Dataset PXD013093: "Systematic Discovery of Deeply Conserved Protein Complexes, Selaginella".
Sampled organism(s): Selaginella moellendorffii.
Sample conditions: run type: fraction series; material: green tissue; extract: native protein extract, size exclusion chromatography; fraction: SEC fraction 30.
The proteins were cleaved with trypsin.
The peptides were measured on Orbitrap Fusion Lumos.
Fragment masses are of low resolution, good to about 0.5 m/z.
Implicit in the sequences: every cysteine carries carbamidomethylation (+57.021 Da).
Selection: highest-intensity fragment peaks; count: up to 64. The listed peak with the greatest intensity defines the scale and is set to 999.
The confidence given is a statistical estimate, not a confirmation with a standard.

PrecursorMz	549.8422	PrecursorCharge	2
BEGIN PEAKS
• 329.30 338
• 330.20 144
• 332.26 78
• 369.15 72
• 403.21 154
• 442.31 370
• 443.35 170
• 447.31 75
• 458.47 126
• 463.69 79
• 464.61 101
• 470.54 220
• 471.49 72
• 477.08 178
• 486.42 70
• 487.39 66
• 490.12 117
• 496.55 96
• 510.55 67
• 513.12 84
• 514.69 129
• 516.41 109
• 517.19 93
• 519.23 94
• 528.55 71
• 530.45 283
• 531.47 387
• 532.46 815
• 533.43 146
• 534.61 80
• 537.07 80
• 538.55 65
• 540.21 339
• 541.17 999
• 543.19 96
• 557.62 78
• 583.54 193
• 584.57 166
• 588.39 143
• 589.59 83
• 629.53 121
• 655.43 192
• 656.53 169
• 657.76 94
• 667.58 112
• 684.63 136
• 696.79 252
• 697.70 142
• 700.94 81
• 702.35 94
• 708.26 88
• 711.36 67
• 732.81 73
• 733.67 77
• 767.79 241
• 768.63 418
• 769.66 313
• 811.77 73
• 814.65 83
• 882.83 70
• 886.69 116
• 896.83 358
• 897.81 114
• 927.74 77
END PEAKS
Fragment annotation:
y(4)+ 470.54
y(5)+ +L 583.54
y(6)+ +I 696.79
y(7)+ +A 767.79
y(8)+ +E 896.83
b(3)+ +TTE 332.26
b(4)+ +A 403.21
b(5)+ +I 516.41
b(6)+ +L 629.53
a(8)+ 811.77
precursor-H2O++ 541.17
y(4)+ iso1 471.49
y(6)+ iso1 697.70
y(8)+ iso1 897.81
Possible peptides:
1) TTEAILPLLK (95%)
PTMs: none; Formula: C51H91N11O15; Monoisotopic mass: 1097.6696 Da; Precursor error: +0.2 ppm; Backbone bonds with an ion: 5 of 9; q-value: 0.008; Residues whose order the peaks leave open: P7-K10